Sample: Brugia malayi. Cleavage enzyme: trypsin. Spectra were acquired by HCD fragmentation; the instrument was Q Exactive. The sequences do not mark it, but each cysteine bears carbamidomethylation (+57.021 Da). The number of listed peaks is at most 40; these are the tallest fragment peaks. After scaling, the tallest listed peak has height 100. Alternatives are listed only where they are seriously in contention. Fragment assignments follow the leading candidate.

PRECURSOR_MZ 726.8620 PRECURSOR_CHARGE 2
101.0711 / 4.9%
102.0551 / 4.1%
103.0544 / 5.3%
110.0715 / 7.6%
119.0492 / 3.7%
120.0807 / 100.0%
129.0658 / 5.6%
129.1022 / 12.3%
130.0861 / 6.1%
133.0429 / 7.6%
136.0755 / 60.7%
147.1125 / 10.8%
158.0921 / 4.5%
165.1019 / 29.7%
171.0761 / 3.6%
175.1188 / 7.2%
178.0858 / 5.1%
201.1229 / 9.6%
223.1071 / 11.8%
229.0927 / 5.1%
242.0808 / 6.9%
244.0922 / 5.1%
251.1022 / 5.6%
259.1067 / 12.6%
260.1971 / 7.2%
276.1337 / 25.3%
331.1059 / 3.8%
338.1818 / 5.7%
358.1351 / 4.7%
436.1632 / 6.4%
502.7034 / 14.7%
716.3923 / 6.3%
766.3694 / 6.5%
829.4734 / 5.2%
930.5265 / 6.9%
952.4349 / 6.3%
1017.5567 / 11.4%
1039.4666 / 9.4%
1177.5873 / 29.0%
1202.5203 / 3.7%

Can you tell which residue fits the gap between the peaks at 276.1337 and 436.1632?
The gap equals 160.0295 and corresponds to cysteine (C) with carbamidomethylation, which has a residue mass of 160.0306.

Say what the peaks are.
ion	m/z
y1	147.1125
y2	260.1971
y6	716.3923
y7	829.4734
y8	930.5265
y9	1017.5567
y10	1177.5873
b2	276.1337
b3	436.1632
y1-H2O	129.1022
y1-NH3	130.0861
b2-NH3	259.1067
NN internal	229.0927
NE internal	244.0922
NNE internal	358.1351
imm(Q)	101.0711
imm(E)	102.0551
imm(F)	120.0807
imm(C(cam))	133.0429

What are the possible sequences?
  FQCSTLNNEVLK: 99%

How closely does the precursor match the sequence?
Taking 726.8612 as the calculated m/z, the error equals +1.1 ppm.

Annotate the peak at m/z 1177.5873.
The annotation at m/z 1177.5873 is y10, which stands for the last 10 residues (CSTLNNEVLK), charge 1+.

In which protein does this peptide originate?
BMA-RME-1, isoform b (Bma-rme-1, A0A1I9G8A8), residues 145 to 156.